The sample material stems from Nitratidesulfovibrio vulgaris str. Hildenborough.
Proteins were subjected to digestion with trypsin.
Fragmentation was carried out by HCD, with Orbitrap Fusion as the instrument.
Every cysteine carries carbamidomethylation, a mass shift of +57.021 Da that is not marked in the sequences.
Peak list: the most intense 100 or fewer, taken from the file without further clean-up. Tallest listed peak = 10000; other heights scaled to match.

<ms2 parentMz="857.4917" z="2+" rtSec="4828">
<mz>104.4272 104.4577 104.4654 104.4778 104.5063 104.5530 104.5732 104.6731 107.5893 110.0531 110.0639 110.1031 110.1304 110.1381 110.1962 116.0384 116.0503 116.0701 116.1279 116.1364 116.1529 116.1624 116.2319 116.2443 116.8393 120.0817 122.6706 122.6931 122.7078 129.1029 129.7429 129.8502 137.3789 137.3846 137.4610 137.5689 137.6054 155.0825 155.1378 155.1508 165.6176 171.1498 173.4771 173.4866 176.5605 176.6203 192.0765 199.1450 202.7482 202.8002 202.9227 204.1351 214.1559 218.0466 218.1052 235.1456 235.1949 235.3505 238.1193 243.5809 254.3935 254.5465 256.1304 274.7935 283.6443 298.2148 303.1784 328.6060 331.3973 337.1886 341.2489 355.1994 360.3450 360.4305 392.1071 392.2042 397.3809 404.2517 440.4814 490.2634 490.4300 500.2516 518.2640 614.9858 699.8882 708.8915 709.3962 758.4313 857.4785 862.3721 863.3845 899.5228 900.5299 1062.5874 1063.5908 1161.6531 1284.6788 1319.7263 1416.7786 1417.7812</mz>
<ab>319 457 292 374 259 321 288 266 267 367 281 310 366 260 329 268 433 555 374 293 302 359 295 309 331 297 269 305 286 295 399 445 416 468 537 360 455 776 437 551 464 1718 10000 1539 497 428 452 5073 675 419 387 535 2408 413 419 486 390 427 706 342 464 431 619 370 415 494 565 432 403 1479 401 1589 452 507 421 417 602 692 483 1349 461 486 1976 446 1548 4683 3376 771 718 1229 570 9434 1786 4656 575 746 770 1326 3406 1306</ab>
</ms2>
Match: VVVPGTVYPGVEISIGK (high, 99%)
PTMs: none; Chemical formula: C80H132N18O23; Theoretical neutral mass: 1712.9713 Da; Explained intensity: 50%; Cleavages seen: 8 of 16; Source protein: DUF342 domain-containing protein (DVU_1448, Q72C36); Residues: 329-345; Order not fixed by the main ion series: G5-T6, P9-I13, S14-I15, G16-K17
Assignments:
129.10 → y1-H2O
171.15 → a2
199.15 → b2
204.14 → y2
238.12 → internal PGT-H2O
256.13 → internal PGT
298.21 → b3
355.20 → internal VPGT
404.25 → y4
518.26 → internal PGTVY
699.89 → y14-H2O++
708.89 → y14++
709.40 → y14++ iso1
758.43 → y15++
899.52 → y9
900.53 → y9 iso1
1062.59 → y10
1063.59 → y10 iso1
1161.65 → y11
1319.73 → y13
1416.78 → y14
1417.78 → y14 iso1